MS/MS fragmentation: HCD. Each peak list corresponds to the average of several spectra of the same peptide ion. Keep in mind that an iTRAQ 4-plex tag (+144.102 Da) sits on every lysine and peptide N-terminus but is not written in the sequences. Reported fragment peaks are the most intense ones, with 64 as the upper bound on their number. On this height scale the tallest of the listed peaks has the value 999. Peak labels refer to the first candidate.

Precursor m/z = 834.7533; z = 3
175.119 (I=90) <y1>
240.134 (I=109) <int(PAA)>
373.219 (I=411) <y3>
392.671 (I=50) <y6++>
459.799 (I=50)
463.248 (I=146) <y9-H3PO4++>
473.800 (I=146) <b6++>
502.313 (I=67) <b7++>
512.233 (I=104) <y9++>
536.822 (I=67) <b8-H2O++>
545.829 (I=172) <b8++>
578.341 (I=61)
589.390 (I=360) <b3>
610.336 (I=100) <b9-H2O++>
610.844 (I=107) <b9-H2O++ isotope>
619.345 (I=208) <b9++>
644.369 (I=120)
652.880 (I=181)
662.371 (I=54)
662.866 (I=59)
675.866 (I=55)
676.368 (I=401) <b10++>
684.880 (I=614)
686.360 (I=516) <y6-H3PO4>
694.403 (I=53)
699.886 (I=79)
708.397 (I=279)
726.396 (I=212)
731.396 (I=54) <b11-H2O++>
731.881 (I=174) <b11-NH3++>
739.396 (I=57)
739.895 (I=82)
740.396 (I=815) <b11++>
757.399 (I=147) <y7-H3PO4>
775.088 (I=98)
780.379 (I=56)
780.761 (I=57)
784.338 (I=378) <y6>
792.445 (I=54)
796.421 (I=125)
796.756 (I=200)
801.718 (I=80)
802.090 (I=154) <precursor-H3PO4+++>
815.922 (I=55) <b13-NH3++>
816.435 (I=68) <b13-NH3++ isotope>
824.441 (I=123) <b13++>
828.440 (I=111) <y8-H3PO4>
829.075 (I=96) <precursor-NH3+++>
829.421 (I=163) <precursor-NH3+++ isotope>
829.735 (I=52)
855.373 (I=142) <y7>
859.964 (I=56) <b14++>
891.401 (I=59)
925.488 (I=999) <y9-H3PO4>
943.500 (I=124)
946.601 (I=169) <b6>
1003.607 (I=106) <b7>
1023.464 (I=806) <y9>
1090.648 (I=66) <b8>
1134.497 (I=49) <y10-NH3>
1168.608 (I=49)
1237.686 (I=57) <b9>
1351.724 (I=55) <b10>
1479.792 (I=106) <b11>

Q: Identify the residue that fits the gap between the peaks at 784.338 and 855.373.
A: A gap of 71.035 fits alanine (A), residue mass 71.037.

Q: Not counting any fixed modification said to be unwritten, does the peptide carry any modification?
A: Yes. Modification list: oxidation on M9 and phosphorylation on S17.

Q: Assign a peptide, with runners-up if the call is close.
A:
1. TAKPFLGSM[+15.9949]NQPAAPFS[+79.9663]PTR - 0.99

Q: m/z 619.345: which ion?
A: At m/z 619.345: b9++, corresponding to the first 9 residues (TAKPFLGSM), charge 2+.

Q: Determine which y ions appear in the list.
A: y1, y3, y6, y7 and y9.

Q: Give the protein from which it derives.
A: Synaptopodin-2 (Synpo2, Q91YE8), residues 580 to 599.